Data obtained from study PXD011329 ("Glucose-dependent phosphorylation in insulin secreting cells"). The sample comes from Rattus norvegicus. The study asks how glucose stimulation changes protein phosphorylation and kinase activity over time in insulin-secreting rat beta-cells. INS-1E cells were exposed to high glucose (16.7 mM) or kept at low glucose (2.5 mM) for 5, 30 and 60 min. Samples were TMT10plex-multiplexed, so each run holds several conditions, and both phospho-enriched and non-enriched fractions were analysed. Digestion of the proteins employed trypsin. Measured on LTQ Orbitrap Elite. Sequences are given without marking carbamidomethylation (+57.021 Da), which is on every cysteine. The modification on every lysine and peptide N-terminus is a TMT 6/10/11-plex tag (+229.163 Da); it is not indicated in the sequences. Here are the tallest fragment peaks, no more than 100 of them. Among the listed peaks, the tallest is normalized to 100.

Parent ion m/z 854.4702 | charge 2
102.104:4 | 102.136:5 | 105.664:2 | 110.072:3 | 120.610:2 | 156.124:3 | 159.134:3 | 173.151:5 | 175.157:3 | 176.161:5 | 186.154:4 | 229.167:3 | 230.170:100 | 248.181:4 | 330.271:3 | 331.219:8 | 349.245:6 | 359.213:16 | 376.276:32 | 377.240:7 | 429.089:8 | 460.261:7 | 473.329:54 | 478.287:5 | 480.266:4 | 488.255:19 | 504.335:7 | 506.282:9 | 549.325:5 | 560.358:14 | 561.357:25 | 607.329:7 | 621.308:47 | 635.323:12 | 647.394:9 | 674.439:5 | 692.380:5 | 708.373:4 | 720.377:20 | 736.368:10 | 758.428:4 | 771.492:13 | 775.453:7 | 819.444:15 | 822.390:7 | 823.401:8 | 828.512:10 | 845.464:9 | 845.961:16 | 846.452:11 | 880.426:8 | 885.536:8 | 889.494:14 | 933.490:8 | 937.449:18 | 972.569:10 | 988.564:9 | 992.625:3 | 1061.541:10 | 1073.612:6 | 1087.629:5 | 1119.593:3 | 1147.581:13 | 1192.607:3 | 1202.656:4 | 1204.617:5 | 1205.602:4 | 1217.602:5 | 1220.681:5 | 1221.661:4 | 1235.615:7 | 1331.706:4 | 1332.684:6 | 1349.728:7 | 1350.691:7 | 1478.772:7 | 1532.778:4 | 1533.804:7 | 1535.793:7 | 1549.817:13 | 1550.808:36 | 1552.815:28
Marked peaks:
whole tag	230.17
a1	331.22
b1	359.21
y1	376.28
a2	460.26
b2	488.26
y2	504.34
y3	561.36
a3	607.33
b3	635.32
y4	674.44
a4	708.37
b4	736.37
y5	771.49
b5	823.40
y6	828.51
precursor-H2O^2	845.46
precursor-NH3^2	845.96
b6	880.43
y7	885.54
b7	937.45
y8	972.57
y9	1073.61
a9	1119.59
b9	1147.58
b10	1204.62
y10	1220.68
y11-H2O	1331.71
y11	1349.73
Best hit: EEFTSGGPLGQK
P(correct): 0.99
Could also be: -
Modified residues: only the fixed ones
Monoisotopic mass: 1706.9245 Da
Error: +0.8 ppm
Bonds covered: 11 of 11
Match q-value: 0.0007
Stretches of unproven order: none